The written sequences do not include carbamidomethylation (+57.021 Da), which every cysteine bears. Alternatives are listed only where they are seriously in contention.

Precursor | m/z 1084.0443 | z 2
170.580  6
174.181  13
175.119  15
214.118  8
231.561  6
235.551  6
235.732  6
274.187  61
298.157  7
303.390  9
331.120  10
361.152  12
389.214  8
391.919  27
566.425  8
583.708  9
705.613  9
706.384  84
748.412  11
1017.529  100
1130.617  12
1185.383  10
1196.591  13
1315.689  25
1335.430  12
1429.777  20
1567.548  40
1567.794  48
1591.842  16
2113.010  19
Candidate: GGVM(ox)SQYLANLPVDGFIDVR
How sure: 99%
Other possibilities: none in contention
PTMs: oxidation on M4 | Theoretical neutral mass: 2166.0779 Da | Intensity explained: 54% | Backbone bonds with an ion: 10 of 19 | From protein: NADH-cytochrome b5 reductase (G4LXR9) | Protein positions: 127-146 | Precursor neutral mass: 2166.074 Da | Order taken from the database: G1-V3, S5-Q6, Y7-L8, A9-N10, P12-D14, G15-I17
Interpreted peaks: 175.119 = y1, 274.187 = y2, 389.214 = y3, 706.384 = y6, 1017.529 = y9, 1130.617 = y10, 1315.689 = y12, 1591.842 = y14, 214.118 = b3, 361.152 = b4

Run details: The sample under study is from Schistosoma mansoni. Conditions of this sample: material: esophageal fragment of adult worm; time: adult, 45 days after mouse infection. Cleavage enzyme: trypsin. Recorded on Q Exactive HF.